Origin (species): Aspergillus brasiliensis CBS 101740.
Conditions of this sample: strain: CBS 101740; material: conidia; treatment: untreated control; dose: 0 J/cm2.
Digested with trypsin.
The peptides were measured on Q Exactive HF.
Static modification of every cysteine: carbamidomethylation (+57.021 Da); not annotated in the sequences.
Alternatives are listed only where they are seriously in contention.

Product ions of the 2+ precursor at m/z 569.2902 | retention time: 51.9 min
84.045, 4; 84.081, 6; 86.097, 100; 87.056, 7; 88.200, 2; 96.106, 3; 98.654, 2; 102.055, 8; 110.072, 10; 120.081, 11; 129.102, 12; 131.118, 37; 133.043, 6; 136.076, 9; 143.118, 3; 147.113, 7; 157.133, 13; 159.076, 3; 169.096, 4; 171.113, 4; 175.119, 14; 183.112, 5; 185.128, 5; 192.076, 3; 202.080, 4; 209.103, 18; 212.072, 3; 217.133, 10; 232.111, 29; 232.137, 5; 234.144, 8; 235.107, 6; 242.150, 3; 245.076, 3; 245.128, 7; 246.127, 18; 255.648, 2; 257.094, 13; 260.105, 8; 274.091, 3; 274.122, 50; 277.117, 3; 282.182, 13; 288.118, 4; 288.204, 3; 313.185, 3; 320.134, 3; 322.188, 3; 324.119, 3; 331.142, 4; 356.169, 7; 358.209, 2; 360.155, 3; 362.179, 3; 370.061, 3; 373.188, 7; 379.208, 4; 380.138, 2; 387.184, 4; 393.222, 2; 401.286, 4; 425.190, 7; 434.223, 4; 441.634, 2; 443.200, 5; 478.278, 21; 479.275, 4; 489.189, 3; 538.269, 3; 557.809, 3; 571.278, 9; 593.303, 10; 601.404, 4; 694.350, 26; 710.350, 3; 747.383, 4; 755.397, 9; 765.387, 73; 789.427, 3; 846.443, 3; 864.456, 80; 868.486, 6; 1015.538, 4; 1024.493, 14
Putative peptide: ICVATDVFGR [confident, 99%]
Molecular formula: C49H80N14O15S; Calculated monoisotopic mass: 1136.5648 Da; Mass error: +0.9 ppm; Backbone bonds with an ion: 9 of 9; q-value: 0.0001; Order taken from the database: none
Peaks accounted for: imm L/I 86.097 | imm F 120.081 | imm C(cam) 133.043 | internal VA-CO 143.118 | internal VA 171.113 | y1 175.119 | internal CV-CO 232.111 | y2 232.137 | a2 246.127 | internal CV 260.105 | b2 274.122 | internal ATD 288.118 | internal CVA 331.142 | y3-NH3 362.179 | b3 373.188 | y3 379.208 | internal VATD 387.184 | y4 478.278 | y5 593.303 | y6 694.350 | y7-H2O 747.383 | y7 765.387 | y8-H2O 846.443 | y8 864.456 | y9 1024.493